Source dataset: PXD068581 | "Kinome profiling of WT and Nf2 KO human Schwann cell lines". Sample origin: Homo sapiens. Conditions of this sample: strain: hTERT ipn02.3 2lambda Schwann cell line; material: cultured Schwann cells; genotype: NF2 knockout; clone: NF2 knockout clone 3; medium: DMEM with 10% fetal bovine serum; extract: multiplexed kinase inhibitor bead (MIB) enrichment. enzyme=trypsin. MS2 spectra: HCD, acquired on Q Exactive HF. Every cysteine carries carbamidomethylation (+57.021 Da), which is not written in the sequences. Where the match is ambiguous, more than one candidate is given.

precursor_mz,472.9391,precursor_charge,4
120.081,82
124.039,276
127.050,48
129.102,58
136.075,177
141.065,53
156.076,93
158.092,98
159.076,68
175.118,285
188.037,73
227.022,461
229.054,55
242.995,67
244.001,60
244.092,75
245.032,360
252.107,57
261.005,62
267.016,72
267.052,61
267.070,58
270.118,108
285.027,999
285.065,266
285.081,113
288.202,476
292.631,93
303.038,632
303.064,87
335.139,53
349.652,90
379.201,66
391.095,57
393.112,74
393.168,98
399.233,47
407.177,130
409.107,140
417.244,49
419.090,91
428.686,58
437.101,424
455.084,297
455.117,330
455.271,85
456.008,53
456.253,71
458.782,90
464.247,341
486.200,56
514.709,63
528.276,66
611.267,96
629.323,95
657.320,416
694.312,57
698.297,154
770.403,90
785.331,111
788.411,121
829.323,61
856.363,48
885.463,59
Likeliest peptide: GM[Oxidation]GGHGYGGAGDASSGFHGGH (fairly confident, 90%)
Modified residues: oxidation on M2
Chemical formula: C77H105N27O28S
Monoisotopic mass: 1887.7343 Da
Intensity explained: 15%
Backbone bonds with an ion: 9 of 20
Protein: Heterogeneous nuclear ribonucleoprotein H3 (HNRNPH3, P31942)
Taxon: Homo sapiens
Termini: one end was not made by the enzyme
Residues the ladder does not order: G1-A10, G16-F17
Fragment ions: imm Y = 136.075; y7 = 698.297; y4 = 407.177; y8 = 785.331; y3 = 270.118; y8++ = 393.168; y6 = 611.267; y1 = 156.076; y7++ = 349.652; imm F = 120.081; y11++ = 514.709; y9++ = 428.686; y3-H2O = 252.107; y10++ = 486.200; b2-CH4SO = 141.065; y9 = 856.363